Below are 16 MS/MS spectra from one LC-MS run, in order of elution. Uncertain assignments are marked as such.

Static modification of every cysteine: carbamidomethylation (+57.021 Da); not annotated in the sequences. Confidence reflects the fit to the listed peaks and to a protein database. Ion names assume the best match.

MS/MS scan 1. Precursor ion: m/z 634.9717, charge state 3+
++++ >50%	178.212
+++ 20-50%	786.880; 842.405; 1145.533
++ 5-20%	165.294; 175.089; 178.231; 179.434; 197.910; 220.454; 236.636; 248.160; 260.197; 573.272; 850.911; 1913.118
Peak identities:
175.089: a_2
248.160: y_2
573.272: y_9++
786.880: y_13++
842.405: y_14-NH3++
850.911: y_14++
1145.533: y_9
Candidates:
1. AMQNNAKPEQK[GG]EGDTK: probable, 90%
Precursor neutral mass: 1901.893 Da

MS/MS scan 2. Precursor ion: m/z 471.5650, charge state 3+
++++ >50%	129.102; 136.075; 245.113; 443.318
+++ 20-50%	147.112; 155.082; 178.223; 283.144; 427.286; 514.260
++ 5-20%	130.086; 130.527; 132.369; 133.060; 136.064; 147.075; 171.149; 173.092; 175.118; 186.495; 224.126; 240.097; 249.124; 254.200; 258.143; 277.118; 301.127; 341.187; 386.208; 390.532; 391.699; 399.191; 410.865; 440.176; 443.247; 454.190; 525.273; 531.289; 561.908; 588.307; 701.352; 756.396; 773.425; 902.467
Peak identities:
129.102: y_1-H2O
130.086: y_1-NH3
136.075: Y immonium
147.112: y_1
173.092: a_2
258.143: y_2-NH3
386.208: y_3-NH3
514.260: y_4-NH3
525.273: y_7++
531.289: y_4
756.396: y_5-NH3
773.425: y_5
902.467: y_6
Candidates:
1. EAYFEK[GG]QQQK: confident, 99%
Precursor neutral mass: 1411.673 Da

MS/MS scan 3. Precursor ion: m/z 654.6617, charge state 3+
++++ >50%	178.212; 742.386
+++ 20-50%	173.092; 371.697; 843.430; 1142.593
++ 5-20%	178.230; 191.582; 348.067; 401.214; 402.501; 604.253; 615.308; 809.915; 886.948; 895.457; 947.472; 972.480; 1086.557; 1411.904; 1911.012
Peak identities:
173.092: b_2
371.697: y_7++
401.214: internal GK[GG]T
742.386: y_7
809.915: y_14++
843.430: y_8
1142.593: y_10
Candidates:
1. TAGNSEFLGK[GG]TPGQNAQK: probable, 90%
Precursor neutral mass: 1960.963 Da

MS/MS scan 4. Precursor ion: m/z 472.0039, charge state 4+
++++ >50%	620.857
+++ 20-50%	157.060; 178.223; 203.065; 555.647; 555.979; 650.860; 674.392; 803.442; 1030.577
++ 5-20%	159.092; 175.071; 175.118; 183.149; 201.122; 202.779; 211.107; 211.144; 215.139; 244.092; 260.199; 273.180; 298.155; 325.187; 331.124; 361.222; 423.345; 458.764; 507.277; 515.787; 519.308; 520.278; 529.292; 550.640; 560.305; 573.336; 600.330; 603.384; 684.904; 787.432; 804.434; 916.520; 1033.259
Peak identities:
159.092: W immonium
175.071: a_2
175.118: y_1
183.149: internal PL-CO
203.065: b_2
211.144: internal PL
244.092: internal DQ
273.180: y_3++
325.187: internal PLN
331.124: b_3
458.764: y_6++
507.277: y_7-NH3++
515.787: y_7++
620.857: y_9++
674.392: y_4
684.904: y_10++
803.442: y_5
916.520: y_6
1030.577: y_7
Candidates:
1. SDQWKPLNLEEK[GG]KR: possible, 60%
2. SDQWKPLNLEEKK[GG]R: possible, 40%
Precursor neutral mass: 1883.986 Da

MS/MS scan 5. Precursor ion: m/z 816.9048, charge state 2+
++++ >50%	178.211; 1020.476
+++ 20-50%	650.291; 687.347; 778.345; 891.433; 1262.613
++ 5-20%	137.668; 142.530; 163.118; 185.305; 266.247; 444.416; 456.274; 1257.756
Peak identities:
650.291: y_5
778.345: y_6
891.433: y_7
1020.476: y_8
1262.613: y_9
Candidates:
1. ELQK[GG]ELQEQMSR: probable, 90%
Precursor neutral mass: 1631.795 Da

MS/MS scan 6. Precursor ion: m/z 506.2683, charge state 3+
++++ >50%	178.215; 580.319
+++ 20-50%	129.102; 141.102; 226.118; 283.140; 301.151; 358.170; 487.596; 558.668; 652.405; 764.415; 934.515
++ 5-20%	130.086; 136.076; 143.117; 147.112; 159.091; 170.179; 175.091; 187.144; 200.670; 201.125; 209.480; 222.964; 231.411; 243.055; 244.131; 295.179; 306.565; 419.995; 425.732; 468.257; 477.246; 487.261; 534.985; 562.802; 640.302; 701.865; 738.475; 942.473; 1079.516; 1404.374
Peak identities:
129.102: y_1-H2O
130.086: y_1-NH3
136.076: Y immonium
147.112: y_1
283.140: b_4-H2O++
358.170: b_2
580.319: y_10++
640.302: b_5
764.415: y_6
934.515: y_8
Candidates:
1. K[GG]DPQGLGLHFYK: probable, 90%
Precursor neutral mass: 1515.783 Da

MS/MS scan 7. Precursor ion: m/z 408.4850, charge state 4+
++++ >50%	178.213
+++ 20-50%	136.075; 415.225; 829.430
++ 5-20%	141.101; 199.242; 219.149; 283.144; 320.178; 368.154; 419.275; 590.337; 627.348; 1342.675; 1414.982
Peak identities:
415.225: y_7++
590.337: b_4
829.430: y_7
Candidates:
1. K[GG]SIFVLPNDDLKK: possible, 60%
Precursor neutral mass: 1629.911 Da

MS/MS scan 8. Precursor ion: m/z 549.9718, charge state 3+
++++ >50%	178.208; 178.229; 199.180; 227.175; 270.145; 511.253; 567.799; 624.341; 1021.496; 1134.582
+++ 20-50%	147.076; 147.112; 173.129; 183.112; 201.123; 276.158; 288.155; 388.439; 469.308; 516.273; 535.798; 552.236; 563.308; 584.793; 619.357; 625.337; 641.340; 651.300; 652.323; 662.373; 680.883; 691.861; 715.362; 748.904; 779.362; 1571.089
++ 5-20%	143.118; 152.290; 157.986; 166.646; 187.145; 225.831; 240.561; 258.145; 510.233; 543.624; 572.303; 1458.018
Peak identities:
147.076: a_2
147.112: y_1
258.145: y_2-H2O
270.145: b_3-H2O
276.158: y_2
288.155: b_3
511.253: y_7++
535.798: y_8-CH4SO++
552.236: y_4
567.799: y_8++
624.341: y_9++
651.300: y_5
680.883: y_10++
715.362: y_6-CH4SO
779.362: y_6
1021.496: y_7
1134.582: y_8
Candidates:
1. SSLIILK[GG]QVM[Oxidation]EEK: confident, 99%
Precursor neutral mass: 1646.894 Da

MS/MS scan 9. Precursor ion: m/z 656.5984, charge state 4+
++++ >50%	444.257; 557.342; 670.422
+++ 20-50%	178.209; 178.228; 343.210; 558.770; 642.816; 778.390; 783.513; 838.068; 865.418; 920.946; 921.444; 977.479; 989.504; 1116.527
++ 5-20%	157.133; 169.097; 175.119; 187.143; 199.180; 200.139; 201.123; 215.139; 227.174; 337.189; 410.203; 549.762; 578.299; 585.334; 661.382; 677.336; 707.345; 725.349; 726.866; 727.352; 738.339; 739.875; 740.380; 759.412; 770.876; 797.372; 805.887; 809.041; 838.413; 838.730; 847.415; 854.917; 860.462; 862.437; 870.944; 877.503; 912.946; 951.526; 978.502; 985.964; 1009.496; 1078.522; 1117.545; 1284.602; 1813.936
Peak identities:
169.097: internal AP
175.119: y_1
187.143: internal LT-CO
199.180: internal IL-CO
200.139: internal KA
215.139: internal LT
227.174: internal IL
337.189: internal APAP
343.210: y_3
444.257: y_4
549.762: b_11-H2O++
557.342: y_5
558.770: b_11++
642.816: b_13++
661.382: y_13-H2O++
670.422: y_6
726.866: b_15++
783.513: y_7
797.372: b_17-NH3++
805.887: b_17++
847.415: b_18-H2O++
860.462: y_18-NH3++
920.946: b_19++
921.444: b_19++ isotope
977.479: b_20++
1116.527: b_11
1284.602: b_13
Candidates:
1. GDKADK[GG]ASASAPAPASATEILLTPAR: possible, 45%
2. GDK[GG]ADKASASAPAPASATEILLTPAR: possible, 45%
Precursor neutral mass: 2622.364 Da

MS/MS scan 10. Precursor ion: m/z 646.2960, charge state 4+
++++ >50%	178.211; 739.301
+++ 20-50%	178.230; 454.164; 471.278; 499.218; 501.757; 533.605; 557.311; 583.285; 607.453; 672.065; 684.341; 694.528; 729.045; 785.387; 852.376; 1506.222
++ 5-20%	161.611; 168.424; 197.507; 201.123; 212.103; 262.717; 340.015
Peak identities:
454.164: b_5
499.218: y_8-NH3++
583.285: y_4
684.341: y_5
739.301: b_8
785.387: y_6
852.376: b_9
Candidates:
1. DHSGGIGDICK[GG]SINNDTTYCIK: probable, 90%
Precursor neutral mass: 2581.155 Da

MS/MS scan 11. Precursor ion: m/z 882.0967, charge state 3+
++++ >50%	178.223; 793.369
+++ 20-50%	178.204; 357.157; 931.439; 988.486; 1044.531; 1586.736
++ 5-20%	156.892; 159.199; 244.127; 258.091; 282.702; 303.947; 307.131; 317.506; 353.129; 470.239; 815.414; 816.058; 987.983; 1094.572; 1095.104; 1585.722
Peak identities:
244.127: y_1-NH3
357.157: internal PCV
793.369: y_14++
931.439: y_16++
987.983: y_17++
988.486: y_17++ isotope
1044.531: y_18++
1585.722: y_14
1586.736: y_14 isotope
Candidates:
1. EAPCVLIYIPDGHTKEMPTSGSK[GG]: possible, 40%
2. EAPCVLIYIPDGHTK[GG]EMPTSGSK: unlikely, 20%
Precursor neutral mass: 2643.268 Da

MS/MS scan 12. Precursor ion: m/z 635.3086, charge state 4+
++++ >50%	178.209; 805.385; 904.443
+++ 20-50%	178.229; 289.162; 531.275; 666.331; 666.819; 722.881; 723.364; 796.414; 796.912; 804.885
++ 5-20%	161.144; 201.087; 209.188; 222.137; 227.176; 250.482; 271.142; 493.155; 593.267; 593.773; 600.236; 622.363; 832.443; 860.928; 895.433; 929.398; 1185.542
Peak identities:
289.162: y_2
531.275: y_12+++
666.331: y_10++
722.881: y_11++
796.414: y_12++
796.912: y_12++ isotope
860.928: y_13++
895.433: y_14-H2O++
904.443: y_14++
929.398: b_8-H2O
Candidates:
1. QLTDCISEFLK[GG]EEKLEGDNR: likely, 70%
2. QLTDCISEFLKEEK[GG]LEGDNR: unlikely, 20%
Precursor neutral mass: 2537.205 Da

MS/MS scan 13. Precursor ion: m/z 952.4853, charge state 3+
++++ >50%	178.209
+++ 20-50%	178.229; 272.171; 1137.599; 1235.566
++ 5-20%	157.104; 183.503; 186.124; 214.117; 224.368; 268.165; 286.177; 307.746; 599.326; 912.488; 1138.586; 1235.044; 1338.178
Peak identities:
186.124: a_2
214.117: b_2
599.326: y_7
912.488: y_10
1137.599: y_13
Candidates:
1. NVFDFLNEK[GG]LQGQAPGALEAGAAPAGR: possible, 60%
Precursor neutral mass: 2854.434 Da

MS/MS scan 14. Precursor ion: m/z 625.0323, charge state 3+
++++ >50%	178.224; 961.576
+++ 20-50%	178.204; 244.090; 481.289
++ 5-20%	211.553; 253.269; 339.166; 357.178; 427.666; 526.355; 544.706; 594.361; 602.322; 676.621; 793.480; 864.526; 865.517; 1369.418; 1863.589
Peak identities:
244.090: b_2
339.166: b_3-H2O
357.178: b_3
481.289: y_9++
793.480: y_7
864.526: y_8
961.576: y_9
Candidates:
1. ENLLK[GG]SLPASLSFLVK: probable, 90%
Precursor neutral mass: 1872.075 Da

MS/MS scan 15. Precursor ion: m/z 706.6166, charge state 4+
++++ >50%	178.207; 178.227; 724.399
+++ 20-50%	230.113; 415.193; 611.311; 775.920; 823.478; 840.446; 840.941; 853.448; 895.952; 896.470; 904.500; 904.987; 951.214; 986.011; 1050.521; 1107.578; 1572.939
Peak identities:
415.193: b_3
611.311: b_5
724.399: b_6
775.920: y_13++
823.478: y_7
840.446: y_14++
840.941: y_14++ isotope
853.448: b_7
895.952: y_15-NH3++
986.011: y_16++
1050.521: b_17++
Candidates:
1. DGK[GG]PVIEYQEEELLDKVYSSVLR: probable, 90%
Precursor neutral mass: 2822.437 Da

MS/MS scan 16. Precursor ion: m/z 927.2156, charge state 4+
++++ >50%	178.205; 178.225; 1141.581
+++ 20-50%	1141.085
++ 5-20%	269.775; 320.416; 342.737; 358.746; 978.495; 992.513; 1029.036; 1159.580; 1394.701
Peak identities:
978.495: y_8
992.513: y_17++
1141.085: y_20++
1141.581: y_20++ isotope
1394.701: y_12
Candidates:
1. HPK[GG]CLIVDFSNPEAPLEIHTAMLALDQFQEK: possible, 60%
Precursor neutral mass: 3704.833 Da

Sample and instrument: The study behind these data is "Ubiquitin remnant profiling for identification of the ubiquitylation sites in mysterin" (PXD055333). The sample analysed here came from Homo sapiens. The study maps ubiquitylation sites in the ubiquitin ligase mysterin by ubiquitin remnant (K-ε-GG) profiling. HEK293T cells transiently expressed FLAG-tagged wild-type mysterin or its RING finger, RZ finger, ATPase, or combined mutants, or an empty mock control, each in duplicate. The sample: strain: HEK293T; material: cells; genotype: mysterin wild type overexpression; extract: K-ε-GG ubiquitin remnant peptide enrichment. enzyme=trypsin. Note that the data were acquired on Orbitrap Fusion Lumos with HCD fragmentation.